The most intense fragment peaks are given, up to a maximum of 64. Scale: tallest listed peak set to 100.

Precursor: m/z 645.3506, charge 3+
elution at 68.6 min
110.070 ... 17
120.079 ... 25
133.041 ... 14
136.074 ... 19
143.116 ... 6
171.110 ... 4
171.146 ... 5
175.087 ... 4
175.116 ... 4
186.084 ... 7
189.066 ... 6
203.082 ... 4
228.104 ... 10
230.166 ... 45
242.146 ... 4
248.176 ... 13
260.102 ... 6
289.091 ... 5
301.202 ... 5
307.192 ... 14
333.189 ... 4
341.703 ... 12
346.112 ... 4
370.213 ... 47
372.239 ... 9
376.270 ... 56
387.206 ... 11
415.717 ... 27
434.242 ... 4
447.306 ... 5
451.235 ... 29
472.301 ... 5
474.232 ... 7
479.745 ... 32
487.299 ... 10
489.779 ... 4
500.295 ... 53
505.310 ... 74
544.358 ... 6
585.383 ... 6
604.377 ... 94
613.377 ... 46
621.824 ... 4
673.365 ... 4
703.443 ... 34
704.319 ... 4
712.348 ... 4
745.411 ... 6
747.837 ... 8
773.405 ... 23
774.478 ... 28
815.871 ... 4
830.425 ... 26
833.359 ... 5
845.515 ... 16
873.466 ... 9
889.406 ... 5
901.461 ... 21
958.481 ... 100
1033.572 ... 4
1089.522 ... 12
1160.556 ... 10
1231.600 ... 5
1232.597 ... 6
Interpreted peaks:
m/z 376.270: y1 +K[TMT6plex]
m/z 505.310: y2 +E
m/z 604.377: y3 +V
m/z 703.443: y4 +V
m/z 774.478: y5 +A
m/z 845.515: y6 +A
m/z 1033.572: y8 +GM
m/z 301.202: b1 +[TMT6plex]-A
m/z 372.239: b2 +A
m/z 500.295: b3 +Q
m/z 613.377: b4 +L
m/z 773.405: b5 +C[Carbamidomethyl]
m/z 830.425: b6 +G
m/z 901.461: b7 +A
m/z 958.481: b8 +G
m/z 1089.522: b9 +M
m/z 1160.556: b10 +A
m/z 1231.600: b11 +A
m/z 487.299: y2-H2O
m/z 472.301: a3
m/z 585.383: a4
m/z 745.411: a5
m/z 873.466: a7
m/z 143.116: internal AV-CO
m/z 171.110: internal AV
m/z 175.087: internal MA-CO
m/z 186.084: internal GAG
m/z 189.066: internal GM
m/z 203.082: internal MA
m/z 242.146: internal QL
m/z 260.102: internal AGM
m/z 289.091: internal C[Carbamidomethyl]GA
m/z 346.112: internal C[Carbamidomethyl]GAG
m/z 133.041: immonium C(cam)
m/z 230.166: whole tag
m/z 1232.597: b11 M+1
Interpretation: [TMT6plex]-AAQLC[Carbamidomethyl]GAGMAAVVEK[TMT6plex]
Reliability: 99%
Elemental formula: C77[13C]8H146N20[15N]2O24S2 | Matched intensity: 70% | Backbone bonds with an ion: 14 of 14 | Source protein: Hexokinase-1 (Hk1, P17710) | Residues: 886-900 | Protein's organism: Mus musculus | Measured neutral mass: 1933.030 Da | Stretches of unproven order: none

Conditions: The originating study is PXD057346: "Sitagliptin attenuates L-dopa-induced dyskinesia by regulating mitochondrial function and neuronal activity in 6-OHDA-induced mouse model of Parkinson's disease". Sample source (organism): Mus musculus. Experimental condition: run type: fraction series; material: striatum; mixed conditions: vehicle + L-dopa and sitagliptin + L-dopa; fraction: fraction 05. The proteins had been digested by trypsin. Spectra from Orbitrap Exploris 240, fragmentation method HCD.